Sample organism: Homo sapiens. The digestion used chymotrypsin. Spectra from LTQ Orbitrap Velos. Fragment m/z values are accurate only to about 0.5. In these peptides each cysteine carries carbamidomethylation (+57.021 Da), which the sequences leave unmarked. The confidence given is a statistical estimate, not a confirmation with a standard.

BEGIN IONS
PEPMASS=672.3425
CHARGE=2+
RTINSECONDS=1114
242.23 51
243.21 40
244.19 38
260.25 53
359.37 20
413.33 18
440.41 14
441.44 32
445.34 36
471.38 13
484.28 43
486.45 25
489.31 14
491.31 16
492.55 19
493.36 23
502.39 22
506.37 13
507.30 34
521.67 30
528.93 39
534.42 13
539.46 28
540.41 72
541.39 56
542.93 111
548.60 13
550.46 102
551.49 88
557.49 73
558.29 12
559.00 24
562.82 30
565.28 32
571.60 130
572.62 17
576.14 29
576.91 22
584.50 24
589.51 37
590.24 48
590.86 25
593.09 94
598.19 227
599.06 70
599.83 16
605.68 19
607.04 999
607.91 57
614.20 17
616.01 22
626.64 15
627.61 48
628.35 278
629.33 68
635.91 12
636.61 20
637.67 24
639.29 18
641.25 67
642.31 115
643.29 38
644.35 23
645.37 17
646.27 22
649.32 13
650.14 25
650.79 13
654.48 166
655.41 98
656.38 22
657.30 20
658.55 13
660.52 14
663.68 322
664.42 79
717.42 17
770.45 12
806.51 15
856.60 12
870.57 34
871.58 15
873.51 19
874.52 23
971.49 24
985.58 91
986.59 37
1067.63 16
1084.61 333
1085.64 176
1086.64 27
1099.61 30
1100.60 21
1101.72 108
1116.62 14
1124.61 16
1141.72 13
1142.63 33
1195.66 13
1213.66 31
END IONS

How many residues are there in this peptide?
It has 11 residues.

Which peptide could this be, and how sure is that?
IDELRNEDVQL
Est. probability: 99%

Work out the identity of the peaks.
ion	m/z
y2-H2O	242.23
y2	260.25
y3	359.37
b9 2+	542.93
b10 2+ or y10-H2O 2+	607.04
b5	627.61
precursor-H2O 2+	663.68
b7	870.57
b7 isotope	871.58
b8	985.58
b9	1084.61
b9 isotope	1085.64
y10-NH3	1213.66

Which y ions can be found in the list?
y2 and y3.

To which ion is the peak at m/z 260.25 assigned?
The ion y2 accounts for m/z 260.25: the last 2 residues (QL), charge 1+.

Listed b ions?
b5, b7, b8 and b9.